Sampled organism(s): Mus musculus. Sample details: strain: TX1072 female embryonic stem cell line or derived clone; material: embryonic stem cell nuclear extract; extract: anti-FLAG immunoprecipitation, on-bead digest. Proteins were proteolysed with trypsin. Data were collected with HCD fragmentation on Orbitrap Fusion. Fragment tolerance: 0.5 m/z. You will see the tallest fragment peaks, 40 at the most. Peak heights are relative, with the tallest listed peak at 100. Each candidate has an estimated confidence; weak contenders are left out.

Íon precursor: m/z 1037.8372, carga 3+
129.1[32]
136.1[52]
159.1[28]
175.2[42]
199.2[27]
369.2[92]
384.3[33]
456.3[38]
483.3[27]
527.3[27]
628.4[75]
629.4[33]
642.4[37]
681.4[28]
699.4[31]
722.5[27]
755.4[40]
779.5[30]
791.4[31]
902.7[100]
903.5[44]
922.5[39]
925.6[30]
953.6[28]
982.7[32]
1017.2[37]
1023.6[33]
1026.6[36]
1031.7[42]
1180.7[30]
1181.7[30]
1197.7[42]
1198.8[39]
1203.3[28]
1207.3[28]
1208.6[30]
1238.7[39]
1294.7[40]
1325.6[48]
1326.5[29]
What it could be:
  VVANVSEPETQYSVLNSNDYFIDASPPR (confidence 0.99)
Modified residues: none
Molecular formula: C137H207N35O48
Monoisotopic mass: 3110.4833 Da
Mass error: +2.1 ppm
Backbone bonds with an ion: 15 of 27
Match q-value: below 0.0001
Species: Mus musculus
Residues the ladder does not order: A3-N4, S6-E7, P8-E9, Q11-S17, D19-Y20
Fragment assignments:
129.1[32] <n/a>
136.1[52] <immonium Y>
159.1[28] <n/a>
175.2[42] <y1>
199.2[27] <b2>
369.2[92] <y3>
384.3[33] <b4>
456.3[38] <y4>
483.3[27] <b5>
527.3[27] <y5>
628.4[75] <n/a>
629.4[33] <n/a>
642.4[37] <y6>
681.4[28] <b7-H2O>
699.4[31] <b7>
722.5[27] <n/a>
755.4[40] <y7>
779.5[30] <b8-NH3>
791.4[31] <n/a>
902.7[100] <y8>
903.5[44] <y8 iso1>
922.5[39] <n/a>
925.6[30] <b9>
953.6[28] <n/a>
982.7[32] <n/a>
1017.2[37] <n/a>
1023.6[33] <n/a>
1026.6[36] <b10>
1031.7[42] <n/a>
1180.7[30] <y10>
1181.7[30] <n/a>
1197.7[42] <n/a>
1198.8[39] <n/a>
1203.3[28] <n/a>
1207.3[28] <y21++>
1208.6[30] <n/a>
1238.7[39] <n/a>
1294.7[40] <y11>
1325.6[48] <n/a>
1326.5[29] <n/a>